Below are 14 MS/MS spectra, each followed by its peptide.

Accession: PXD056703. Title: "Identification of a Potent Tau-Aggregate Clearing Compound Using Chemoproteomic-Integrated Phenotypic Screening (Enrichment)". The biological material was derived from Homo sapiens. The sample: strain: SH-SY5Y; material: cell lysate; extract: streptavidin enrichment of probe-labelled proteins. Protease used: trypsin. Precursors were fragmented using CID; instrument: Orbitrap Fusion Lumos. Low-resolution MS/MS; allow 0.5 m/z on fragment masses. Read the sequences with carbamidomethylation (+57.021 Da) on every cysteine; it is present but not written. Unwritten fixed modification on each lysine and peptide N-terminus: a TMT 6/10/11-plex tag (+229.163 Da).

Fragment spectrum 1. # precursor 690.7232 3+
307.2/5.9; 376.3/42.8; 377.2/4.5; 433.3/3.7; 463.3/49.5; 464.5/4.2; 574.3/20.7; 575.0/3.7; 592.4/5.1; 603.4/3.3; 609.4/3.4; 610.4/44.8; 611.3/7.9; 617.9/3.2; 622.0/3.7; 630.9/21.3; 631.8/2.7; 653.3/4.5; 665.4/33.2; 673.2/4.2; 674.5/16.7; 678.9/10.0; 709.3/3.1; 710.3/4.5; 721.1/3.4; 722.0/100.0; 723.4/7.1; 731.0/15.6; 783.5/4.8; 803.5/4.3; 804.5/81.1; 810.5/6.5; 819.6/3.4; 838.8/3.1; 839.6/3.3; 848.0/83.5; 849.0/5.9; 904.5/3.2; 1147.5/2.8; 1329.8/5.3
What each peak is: y1 +K = 376.3, y2 +S = 463.3, y3 +F = 610.4, y4 +L = 723.4, y5 +S = 810.5, b3 +MLE = 603.4, b5 +SI = 803.5, b6 +T = 904.5, b8 +NE = 1147.5, b8^2+ = 574.3, b9^2+ +L = 630.9, b10^2+ +S = 674.5, b11^2+ +L = 731.0, b12^2+ +F = 804.5, b13^2+ +S = 848.0, y3-H2O = 592.4, b9-H2O^2+ = 622.0, b10-H2O = 1329.8, b10-H2O^2+ = 665.4, b11-H2O^2+ = 722.0, y1 M+1 = 377.2, y2 M+1 = 464.5, y3 M+1 = 611.3
Peptide candidates:
  MLESITNELSLFSK (99%)
Explained intensity: 89%; Bonds covered: 9 of 13; From protein: Enhancer of mRNA-decapping protein 3 (EDC3, Q96F86); Organism: Homo sapiens

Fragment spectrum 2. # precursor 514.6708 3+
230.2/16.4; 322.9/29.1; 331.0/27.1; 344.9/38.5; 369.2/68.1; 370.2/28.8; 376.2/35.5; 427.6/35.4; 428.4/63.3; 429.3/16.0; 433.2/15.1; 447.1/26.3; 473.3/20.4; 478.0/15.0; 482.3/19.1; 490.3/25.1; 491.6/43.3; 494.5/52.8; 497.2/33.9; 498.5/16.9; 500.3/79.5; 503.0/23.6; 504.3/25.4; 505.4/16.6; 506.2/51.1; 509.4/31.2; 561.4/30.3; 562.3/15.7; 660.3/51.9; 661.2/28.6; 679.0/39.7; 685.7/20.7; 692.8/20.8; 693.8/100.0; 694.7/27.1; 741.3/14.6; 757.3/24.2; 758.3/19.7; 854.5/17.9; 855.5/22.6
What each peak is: y1 +K = 376.2, y2 +A = 447.1, y3 +N = 561.4, y4 +V = 660.3, y4^2+ = 331.0, y5 +P = 757.3, y6 +P = 854.5, y6^2+ = 427.6, y7^2+ +T = 478.0, b2^2+ +KT = 344.9, b5^2+ +PPV = 491.6, b5-H2O^2+ = 482.3, y4 M+1 = 661.2
Peptide candidates:
  KTPPVNAK (99%)
Explained intensity: 31%; Bonds covered: 7 of 7; From protein: Capping protein-inhibiting regulator of actin dynamics (CRACD, Q6ZU35); Organism: Homo sapiens

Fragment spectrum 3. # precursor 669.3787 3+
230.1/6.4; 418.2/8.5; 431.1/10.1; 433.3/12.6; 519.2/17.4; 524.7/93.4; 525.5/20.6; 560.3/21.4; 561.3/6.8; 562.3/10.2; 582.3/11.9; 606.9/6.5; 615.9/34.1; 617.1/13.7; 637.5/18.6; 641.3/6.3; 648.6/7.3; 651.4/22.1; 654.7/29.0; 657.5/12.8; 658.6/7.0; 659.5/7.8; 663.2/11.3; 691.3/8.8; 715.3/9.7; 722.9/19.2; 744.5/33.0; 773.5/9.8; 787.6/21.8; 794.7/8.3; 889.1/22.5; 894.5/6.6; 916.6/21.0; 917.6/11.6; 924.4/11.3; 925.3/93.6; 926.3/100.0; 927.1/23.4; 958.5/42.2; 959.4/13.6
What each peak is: y2 +GK = 433.3, y3 +E = 562.3, y4 +E = 691.3, y6^2+ +DK = 582.3, y9^2+ +PVQ = 744.5, b2 +GM = 418.2, b3 +T = 519.2, b5 +PV = 715.3, b7 +QD = 958.5, b9^2+ +KE = 722.9, b10^2+ +E = 787.6, y7-H2O^2+ = 637.5, b7 M+1 = 959.4
Peptide candidates:
  GMTPVQDKEEGK (99%)
Explained intensity: 27%; Bonds covered: 8 of 11; From protein: Copper-transporting ATPase 1 (ATP7A, Q04656); Organism: Homo sapiens

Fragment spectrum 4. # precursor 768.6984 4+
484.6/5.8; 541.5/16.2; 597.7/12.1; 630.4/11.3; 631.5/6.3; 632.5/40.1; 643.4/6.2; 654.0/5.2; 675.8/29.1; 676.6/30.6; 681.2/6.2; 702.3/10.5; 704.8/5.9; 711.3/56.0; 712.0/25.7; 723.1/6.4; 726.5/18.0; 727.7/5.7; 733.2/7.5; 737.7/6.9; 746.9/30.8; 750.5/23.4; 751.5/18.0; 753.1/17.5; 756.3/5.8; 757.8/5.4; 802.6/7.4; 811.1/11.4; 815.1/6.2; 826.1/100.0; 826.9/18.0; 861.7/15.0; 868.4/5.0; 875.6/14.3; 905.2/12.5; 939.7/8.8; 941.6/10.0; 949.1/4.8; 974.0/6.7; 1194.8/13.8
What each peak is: y9^2+ = 632.5, y11^2+ +AS = 711.3, y12^2+ +A = 746.9, y13^2+ +Q = 811.1, y14^2+ +E = 875.6, y15^2+ +Q = 939.7, y17^3+ +LI = 702.3, y20^3+ +PLQ = 815.1, b4 = 630.4, b9 = 1194.8, b11^2+ +QE = 726.5, b13^2+ +QA = 826.1, b14^2+ +A = 861.7, b15^2+ +S = 905.2, b8^2+ or y13^3+ = 541.5
Peptide candidates:
  AVVMPLQLIQEQAASPNAEIHILK (90%)
Explained intensity: 56%; Bonds covered: 9 of 23; From protein: Kinesin-like protein KIF22 (KIF22, Q14807); Organism: Homo sapiens

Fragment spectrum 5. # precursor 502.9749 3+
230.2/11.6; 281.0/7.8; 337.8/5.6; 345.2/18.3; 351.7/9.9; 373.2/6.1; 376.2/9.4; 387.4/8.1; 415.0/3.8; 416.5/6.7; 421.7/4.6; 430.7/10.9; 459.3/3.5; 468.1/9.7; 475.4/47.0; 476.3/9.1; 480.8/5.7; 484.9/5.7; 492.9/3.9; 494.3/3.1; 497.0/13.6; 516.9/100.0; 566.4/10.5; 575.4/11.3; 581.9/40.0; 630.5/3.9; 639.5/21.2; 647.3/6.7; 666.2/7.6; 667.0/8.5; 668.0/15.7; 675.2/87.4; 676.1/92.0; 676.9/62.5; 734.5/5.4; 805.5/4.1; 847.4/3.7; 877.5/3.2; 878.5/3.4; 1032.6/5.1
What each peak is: y1 +K = 376.2, y2 +V = 475.4, y4 +GD = 647.3, y5 +S = 734.5, y6 +A = 805.5, y7^2+ +K = 581.9, b1 +D = 345.2, b2^2+ +K = 351.7, b3^2+ +A = 387.4, b4^2+ +S = 430.7, b5^2+ +G = 459.3, b6 +D = 1032.6, b6^2+ = 516.9, b7^2+ +V = 566.4, prec-H2O^3+ = 497.0, y2 M+1 = 476.3
Peptide candidates:
  DKASGDVK (99%)
Explained intensity: 43%; Bonds covered: 7 of 7; From protein: Treacle protein (TCOF1, Q13428); Organism: Homo sapiens

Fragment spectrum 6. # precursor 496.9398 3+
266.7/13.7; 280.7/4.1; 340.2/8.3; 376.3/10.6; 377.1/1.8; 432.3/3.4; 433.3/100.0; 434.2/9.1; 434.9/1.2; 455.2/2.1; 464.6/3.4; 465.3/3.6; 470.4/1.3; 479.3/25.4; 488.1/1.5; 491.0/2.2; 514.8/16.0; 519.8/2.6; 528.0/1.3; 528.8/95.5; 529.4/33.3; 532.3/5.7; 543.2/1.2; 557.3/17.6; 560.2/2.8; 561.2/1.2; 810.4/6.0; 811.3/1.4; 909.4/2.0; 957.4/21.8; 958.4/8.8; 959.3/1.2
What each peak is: y1 +K = 376.3, y2^2+ +R = 266.7, y3^2+ +M[Oxidation] = 340.2, y5^2+ +YS = 465.3, b3 +GSW = 560.2, b3^2+ = 280.7, b5 +YS = 810.4, b6 +M[Oxidation] = 957.4, b6^2+ = 479.3, b7^2+ +R = 557.3, prec-H2O^3+ = 491.0, y1 M+1 = 377.1, b3 M+1 = 561.2, b5 M+1 = 811.3, b6 M+1 = 958.4
Peptide candidates:
  GSWYSM[Oxidation]RK (95%)
Explained intensity: 32%; Bonds covered: 4 of 7; From protein: Fibrinogen beta chain (FGB, P02675); Organism: Homo sapiens

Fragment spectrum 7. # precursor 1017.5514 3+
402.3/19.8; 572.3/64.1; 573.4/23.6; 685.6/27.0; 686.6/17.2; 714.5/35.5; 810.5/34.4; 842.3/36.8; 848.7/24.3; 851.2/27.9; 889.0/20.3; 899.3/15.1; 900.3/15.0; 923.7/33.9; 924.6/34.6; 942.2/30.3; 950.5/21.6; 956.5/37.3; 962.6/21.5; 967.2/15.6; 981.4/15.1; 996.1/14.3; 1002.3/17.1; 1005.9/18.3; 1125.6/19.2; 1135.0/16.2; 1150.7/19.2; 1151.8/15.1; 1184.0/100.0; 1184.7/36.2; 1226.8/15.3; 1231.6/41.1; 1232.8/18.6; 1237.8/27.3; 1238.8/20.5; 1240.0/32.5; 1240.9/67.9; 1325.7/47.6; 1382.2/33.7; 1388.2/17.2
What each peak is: y3 +INR = 402.3, y5 +GL = 572.3, y6 +I = 685.6, y7 +Y = 848.7, y8 +N = 962.6, y10 +MG = 1150.7, y11 +S = 1237.8, b6 = 810.5, b7 +L = 923.7, b9 +TT = 1125.6, b10 +T = 1226.8, b15^2+ = 851.2, b21^2+ = 1184.0, b22^2+ +I = 1240.0, b25^2+ +GLI = 1382.2, b15-H2O^2+ = 842.3, b17-H2O^2+ = 942.2, y5 M+1 = 573.4, y10 M+1 = 1151.8, y11 M+1 = 1238.8
Peptide candidates:
  AVSPLLLTTTNSSEGLSMGNYIGLINR (90%)
Explained intensity: 55%; Bonds covered: 13 of 26; From protein: Interferon-induced, double-stranded RNA-activated protein kinase (EIF2AK2, P19525); Organism: Homo sapiens

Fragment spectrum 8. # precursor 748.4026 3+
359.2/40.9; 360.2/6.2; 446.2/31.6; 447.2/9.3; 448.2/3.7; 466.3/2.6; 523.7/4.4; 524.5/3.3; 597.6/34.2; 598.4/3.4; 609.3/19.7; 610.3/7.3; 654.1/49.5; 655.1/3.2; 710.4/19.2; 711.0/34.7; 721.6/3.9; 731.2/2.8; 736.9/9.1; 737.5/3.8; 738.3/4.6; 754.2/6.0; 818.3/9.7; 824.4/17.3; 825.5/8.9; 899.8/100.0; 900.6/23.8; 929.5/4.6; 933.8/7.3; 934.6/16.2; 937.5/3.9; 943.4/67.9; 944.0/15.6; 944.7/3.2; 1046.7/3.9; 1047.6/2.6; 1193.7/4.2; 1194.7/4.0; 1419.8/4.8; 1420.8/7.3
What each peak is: y3 +PSR = 359.2, y4 +S = 446.2, y5 +Y = 609.3, y7 +SQ = 824.4, y8 +L = 937.5, b7 = 1046.7, b8 +M[Oxidation] = 1193.7, b8^2+ = 597.6, b9^2+ +L = 654.1, b10 +L = 1419.8, b10^2+ = 710.4, b12^2+ +SQ = 818.3, b13^2+ +Y = 899.8, b14^2+ +S = 943.4, y3 M+1 = 360.2, y4 M+1 = 447.2, y5 M+1 = 610.3, y7 M+1 = 825.5, b7 M+1 = 1047.6, b8 M+1 = 1194.7
Peptide candidates:
  YLALQDLM[Oxidation]LLSQYSPSR (99%)
Explained intensity: 73%; Bonds covered: 7 of 16; From protein: Nucleoporin NDC1 (NDC1, Q9BTX1); Organism: Homo sapiens

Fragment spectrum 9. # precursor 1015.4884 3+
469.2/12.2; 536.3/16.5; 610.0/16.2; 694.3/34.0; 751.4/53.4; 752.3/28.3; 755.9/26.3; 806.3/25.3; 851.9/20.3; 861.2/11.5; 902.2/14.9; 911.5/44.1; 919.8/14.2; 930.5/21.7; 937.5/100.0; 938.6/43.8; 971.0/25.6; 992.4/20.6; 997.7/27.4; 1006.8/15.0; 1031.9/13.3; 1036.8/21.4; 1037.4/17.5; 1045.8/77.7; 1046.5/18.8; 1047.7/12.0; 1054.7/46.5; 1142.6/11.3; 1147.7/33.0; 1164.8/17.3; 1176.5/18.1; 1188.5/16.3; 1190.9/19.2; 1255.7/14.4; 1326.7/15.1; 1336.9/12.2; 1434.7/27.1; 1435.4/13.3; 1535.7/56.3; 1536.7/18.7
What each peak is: y2 +CK = 536.3, y4 +GT = 694.3, y5 +G = 751.4, y6 +W = 937.5, y6^2+ = 469.2, y13^2+ = 806.3, b7 = 930.5, b10^2+ +SNS = 610.0, b12 +SE = 1434.7, b13 +T = 1535.7, b19^2+ = 1054.7, b20^2+ +W = 1147.7, b21^2+ +G = 1176.5, b16-H2O^2+ = 902.2, b19-H2O^2+ = 1045.8, b15-H2O^2+ or b15-NH3^2+ = 851.9, y5 M+1 = 752.3, y6 M+1 = 938.6, b13 M+1 = 1536.7
Peptide candidates:
  ASNLEGESNSSETPSTSTVWGGTCK (90%)
Explained intensity: 63%; Bonds covered: 8 of 24; From protein: S1 RNA-binding domain-containing protein 1 (SRBD1, Q8N5C6); Organism: Homo sapiens

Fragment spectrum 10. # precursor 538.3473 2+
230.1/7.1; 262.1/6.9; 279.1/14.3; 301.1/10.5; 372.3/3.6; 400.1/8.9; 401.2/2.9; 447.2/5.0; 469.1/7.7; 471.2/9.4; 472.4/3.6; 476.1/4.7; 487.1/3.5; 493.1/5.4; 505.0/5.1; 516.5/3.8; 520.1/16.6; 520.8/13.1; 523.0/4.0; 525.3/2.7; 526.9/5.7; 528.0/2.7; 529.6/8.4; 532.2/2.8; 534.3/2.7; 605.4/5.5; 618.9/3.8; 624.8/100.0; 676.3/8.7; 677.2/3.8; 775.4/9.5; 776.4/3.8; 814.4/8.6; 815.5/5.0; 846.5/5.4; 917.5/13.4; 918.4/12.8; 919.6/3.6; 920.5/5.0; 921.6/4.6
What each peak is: y3 +ASK = 534.3, y4 +A = 605.4, y5 +A = 676.3, y6 +V = 775.4, b1 +A = 301.1, b2 +V = 400.1, b3 +A = 471.2, a2 = 372.3, prec-H2O^2+ = 529.6, b2 M+1 = 401.2, b3 M+1 = 472.4, y5 M+1 = 677.2, y6 M+1 = 776.4
Peptide candidates:
  AVAAASK (90%)
Explained intensity: 23%; Bonds covered: 4 of 6

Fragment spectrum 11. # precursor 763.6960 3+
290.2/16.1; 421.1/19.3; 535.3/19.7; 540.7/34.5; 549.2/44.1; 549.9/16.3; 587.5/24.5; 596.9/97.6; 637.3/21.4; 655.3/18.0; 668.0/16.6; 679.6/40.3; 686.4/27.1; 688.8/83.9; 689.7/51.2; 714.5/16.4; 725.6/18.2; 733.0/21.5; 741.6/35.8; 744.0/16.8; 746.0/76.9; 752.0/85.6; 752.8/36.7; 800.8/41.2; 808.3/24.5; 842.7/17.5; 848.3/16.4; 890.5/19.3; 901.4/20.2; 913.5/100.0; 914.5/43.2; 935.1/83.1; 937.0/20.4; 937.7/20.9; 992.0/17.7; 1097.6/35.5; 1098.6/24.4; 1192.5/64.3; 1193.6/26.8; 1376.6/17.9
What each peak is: y2 +DR = 290.2, y3 +M = 421.1, y7 = 808.3, y11 = 1192.5, y11^2+ = 596.9, y13 +PS = 1376.6, y13^2+ = 688.8, y14^2+ +N = 746.0, b4 = 655.3, b7 +GSN = 913.5, b9 +PS = 1097.6, b13^2+ = 741.6, b17^2+ = 935.1, b4-H2O = 637.3, b12-H2O^2+ = 668.0, b16-H2O^2+ = 890.5, b7 M+1 = 914.5, b9 M+1 = 1098.6, y11 M+1 = 1193.6
Peptide candidates:
  AAPWGSNPSPSAESTQAMDR (90%)
Explained intensity: 58%; Bonds covered: 7 of 19; From protein: Dedicator of cytokinesis protein 7 (DOCK7, Q96N67); Organism: Homo sapiens

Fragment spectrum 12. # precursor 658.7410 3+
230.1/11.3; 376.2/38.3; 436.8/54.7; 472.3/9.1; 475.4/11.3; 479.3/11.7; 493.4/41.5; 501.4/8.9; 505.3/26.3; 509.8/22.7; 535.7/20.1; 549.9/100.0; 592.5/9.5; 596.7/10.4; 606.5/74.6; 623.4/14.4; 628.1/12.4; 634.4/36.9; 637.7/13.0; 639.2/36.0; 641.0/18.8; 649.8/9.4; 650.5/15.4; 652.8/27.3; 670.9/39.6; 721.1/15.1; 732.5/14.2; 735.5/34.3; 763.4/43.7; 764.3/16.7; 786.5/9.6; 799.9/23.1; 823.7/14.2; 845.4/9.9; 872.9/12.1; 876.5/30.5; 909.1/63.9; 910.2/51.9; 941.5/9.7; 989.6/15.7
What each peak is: y1 +K = 376.2, y2 +E = 505.3, y3 +E = 634.4, y4 +E = 763.4, y5 +L = 876.5, y6 +L = 989.6, y10^2+ = 823.7, b4^2+ = 436.8, b5^2+ +I = 493.4, b6^2+ +L = 549.9, b7^2+ +L = 606.5, b8^2+ +E = 670.9, b9^2+ +E = 735.5, b10^2+ +E = 799.9, prec-H2O^3+ = 652.8, y4 M+1 = 764.3
Peptide candidates:
  VKGEILLEEEK (99%)
Explained intensity: 59%; Bonds covered: 8 of 10; From protein: Telomere-associated protein RIF1 (RIF1, Q5UIP0); Organism: Homo sapiens

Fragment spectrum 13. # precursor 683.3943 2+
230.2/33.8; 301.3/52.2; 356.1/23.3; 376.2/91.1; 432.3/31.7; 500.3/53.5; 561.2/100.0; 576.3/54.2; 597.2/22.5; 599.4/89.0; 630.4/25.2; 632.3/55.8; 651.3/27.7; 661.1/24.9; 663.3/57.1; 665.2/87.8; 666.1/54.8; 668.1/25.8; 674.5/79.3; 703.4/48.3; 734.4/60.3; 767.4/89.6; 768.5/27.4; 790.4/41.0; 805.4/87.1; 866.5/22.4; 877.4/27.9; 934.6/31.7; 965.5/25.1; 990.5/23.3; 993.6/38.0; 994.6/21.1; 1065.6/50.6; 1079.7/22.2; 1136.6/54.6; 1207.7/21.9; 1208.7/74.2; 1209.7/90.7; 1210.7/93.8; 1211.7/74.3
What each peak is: y1 +K = 376.2, y3 +SL = 576.3, y4 +S = 663.3, y5 +A = 734.4, y6 +A = 805.4, y7 +E = 934.6, y8 +M = 1065.6, b1 +A = 301.3, b2 +M = 432.3, b3 +E = 561.2, b4 +A = 632.3, b5 +A = 703.4, b6 +S = 790.4, b7 +S = 877.4, b8 +L = 990.5, prec-H2O^2+ = 674.5
Peptide candidates:
  AMEAASSLK (99%)
Explained intensity: 44%; Bonds covered: 8 of 8; From protein: Histone-lysine N-methyltransferase NSD2 (NSD2, O96028); Organism: Homo sapiens

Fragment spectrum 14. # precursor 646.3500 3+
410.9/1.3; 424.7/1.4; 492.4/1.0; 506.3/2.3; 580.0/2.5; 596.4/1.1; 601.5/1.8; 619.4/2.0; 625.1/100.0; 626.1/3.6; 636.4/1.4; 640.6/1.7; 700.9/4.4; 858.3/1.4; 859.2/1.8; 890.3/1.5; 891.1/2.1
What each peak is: b4^2+ = 506.3, b5^2+ +F = 580.0, b7^2+ +LE = 700.9
Peptide candidates:
  KNFYFLEM[Oxidation]NTR (90%)
Explained intensity: 7%; Bonds covered: 3 of 10; From protein: Propionyl-CoA carboxylase alpha chain, mitochondrial (PCCA, P05165); Organism: Homo sapiens